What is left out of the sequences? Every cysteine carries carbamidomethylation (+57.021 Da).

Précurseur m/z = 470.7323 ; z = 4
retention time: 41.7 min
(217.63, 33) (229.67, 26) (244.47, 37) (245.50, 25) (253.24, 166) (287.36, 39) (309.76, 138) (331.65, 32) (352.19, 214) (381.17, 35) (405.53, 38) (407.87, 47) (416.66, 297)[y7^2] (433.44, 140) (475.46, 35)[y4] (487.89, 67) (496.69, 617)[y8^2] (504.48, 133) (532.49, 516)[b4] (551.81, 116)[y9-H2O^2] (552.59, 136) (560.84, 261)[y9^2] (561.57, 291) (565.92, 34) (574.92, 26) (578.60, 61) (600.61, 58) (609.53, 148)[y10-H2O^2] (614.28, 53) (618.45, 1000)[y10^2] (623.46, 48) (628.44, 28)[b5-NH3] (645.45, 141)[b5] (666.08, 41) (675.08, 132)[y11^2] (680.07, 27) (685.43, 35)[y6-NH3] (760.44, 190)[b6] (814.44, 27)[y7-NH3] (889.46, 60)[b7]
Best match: FREVLDECEARVNSR (prob. 99%)
Modified residues: only the fixed ones; Monoisotopic mass: 1878.9006 Da; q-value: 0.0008; Protein match: Cytochrome b-c1 complex subunit 6 (UQCRH, A0ABM5G7Q4); Position in protein: 43-57; Organism: Pogona vitticeps; Precursor neutral mass: 1878.900 Da

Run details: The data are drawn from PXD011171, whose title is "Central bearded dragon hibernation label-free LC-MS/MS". Material from Pogona vitticeps was analysed. The digest was prepared with trypsin. For these measurements the instrument was Orbitrap Fusion Lumos. Fragments were measured at unit resolution, so match them within 0.5 m/z.